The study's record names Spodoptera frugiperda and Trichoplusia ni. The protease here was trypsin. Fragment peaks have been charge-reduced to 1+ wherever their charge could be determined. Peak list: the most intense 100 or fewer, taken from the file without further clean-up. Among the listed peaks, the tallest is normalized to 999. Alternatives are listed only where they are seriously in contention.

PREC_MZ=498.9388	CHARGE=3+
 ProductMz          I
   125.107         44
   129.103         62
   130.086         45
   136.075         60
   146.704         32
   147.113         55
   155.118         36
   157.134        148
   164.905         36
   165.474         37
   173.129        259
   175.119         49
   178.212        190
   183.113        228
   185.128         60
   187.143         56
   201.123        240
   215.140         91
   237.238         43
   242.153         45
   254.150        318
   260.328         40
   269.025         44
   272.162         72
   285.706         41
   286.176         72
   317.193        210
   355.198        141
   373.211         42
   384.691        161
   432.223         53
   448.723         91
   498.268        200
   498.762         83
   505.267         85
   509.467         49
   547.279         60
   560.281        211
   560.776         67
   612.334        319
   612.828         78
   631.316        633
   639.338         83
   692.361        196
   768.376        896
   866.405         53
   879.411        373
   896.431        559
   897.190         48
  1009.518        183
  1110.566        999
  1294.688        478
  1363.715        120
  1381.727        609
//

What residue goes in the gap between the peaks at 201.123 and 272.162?
Observed 71.039, residue mass 71.037, matched to alanine (A).

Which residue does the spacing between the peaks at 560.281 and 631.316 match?
The match is alanine (A): gap 71.035, residue mass 71.037.

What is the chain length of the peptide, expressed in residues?
14 residues long.

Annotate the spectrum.
157.13 is internal AL-CO, 173.13 is a2, 175.12 is y1, 183.11 is b2-H2O, 185.13 is internal AL, 187.14 is internal LT-CO, 201.12 is b2, 215.14 is internal LT, 254.15 is b3-H2O, 272.16 is b3, 286.18 is internal ALT, 317.19 is y3, 373.21 is internal SALT, 384.69 is y7++, 432.22 is y4, 448.72 is y8++, 505.27 is y9++, 547.28 is y10-NH3++, 560.28 is y5, 612.33 is y11++, 631.32 is y6, 639.34 is y12-NH3++, 768.38 is y7, 879.41 is y8-NH3, 896.43 is y8, 1009.52 is y9, 1110.57 is y10, 1294.69 is y12, 1363.72 is y13-H2O, 1381.73 is y13

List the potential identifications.
LSALTLQHAQDAAR
Certainty: 99%

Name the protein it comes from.
Kinesin-like protein KIF21A (LOC113502230, A0A7E5WFQ2, Trichoplusia ni), residues 919 to 932.

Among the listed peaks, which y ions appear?
y1, y3, y4, y5, y6, y7, y8, y9, y10, y11, y12 and y13.

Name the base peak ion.
The ion observed at m/z 1110.566 is y10. It represents the last 10 residues (TLQHAQDAAR), charge 1+.

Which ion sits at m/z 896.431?
m/z 896.431 is assigned as y8, that is, the last 8 residues (QHAQDAAR), charge 1+.